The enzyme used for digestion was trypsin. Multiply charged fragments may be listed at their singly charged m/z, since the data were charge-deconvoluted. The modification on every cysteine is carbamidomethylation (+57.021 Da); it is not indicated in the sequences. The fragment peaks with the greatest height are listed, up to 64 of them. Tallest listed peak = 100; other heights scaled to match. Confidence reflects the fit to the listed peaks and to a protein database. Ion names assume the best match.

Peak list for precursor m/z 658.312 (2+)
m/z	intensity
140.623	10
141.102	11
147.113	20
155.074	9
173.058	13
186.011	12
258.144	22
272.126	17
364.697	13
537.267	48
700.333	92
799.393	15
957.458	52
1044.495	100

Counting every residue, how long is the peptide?
Its length is 12 residues.

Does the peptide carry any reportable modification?
No, there is none to report.

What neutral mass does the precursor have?
1314.609 Da; that is (m/z − 1.00728) times 2.

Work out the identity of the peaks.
{"y1": 147.11, "b2": 173.06, "y2-NH3": 258.14, "b3": 272.13, "y4": 537.27, "y5": 700.33, "y6": 799.39, "y8": 957.46, "y9": 1044.50}

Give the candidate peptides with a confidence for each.
1. GDVSGTVYFDQK	99%

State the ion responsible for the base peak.
The identity of the m/z 1044.495 peak is y9: the last 9 residues (SGTVYFDQK), charge 1+.